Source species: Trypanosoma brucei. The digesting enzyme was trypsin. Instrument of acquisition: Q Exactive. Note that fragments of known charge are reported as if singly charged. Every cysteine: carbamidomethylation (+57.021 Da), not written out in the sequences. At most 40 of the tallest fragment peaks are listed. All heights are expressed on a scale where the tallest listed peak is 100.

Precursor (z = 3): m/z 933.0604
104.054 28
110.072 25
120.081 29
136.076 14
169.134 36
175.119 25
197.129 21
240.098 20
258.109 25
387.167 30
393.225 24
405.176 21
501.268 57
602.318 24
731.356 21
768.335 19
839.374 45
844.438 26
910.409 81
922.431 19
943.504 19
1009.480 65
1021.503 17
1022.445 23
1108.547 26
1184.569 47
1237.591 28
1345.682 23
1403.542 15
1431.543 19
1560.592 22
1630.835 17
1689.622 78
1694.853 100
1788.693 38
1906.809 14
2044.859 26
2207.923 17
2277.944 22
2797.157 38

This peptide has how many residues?
Peptide length = 24 residues.

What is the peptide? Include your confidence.
1. SAMTEAYHCENHEEVVAAMEDFAR | 99%

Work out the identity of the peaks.
175.119: y1 | 393.225: y3 | 768.335: y6 | 839.374: y7 | 910.409: y8 | 1009.480: y9 | 1108.547: y10 | 1237.591: y11 | 1906.809: y16 | 1022.445: y17²⁺ | 1431.543: b12 | 1560.592: b13 | 1689.622: b14 | 1788.693: b15 | 1403.542: a12 | 2797.157: parent | 104.054: imm. M | 110.072: imm. H | 120.081: imm. F | 136.076: imm. Y

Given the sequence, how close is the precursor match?
Against the calculated m/z of 933.0599, the error is +0.6 ppm.

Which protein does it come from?
non-specific serine/threonine protein kinase (Tb09.160.4770, Q38ES8), residues 176 to 199.

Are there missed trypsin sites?
No missed sites.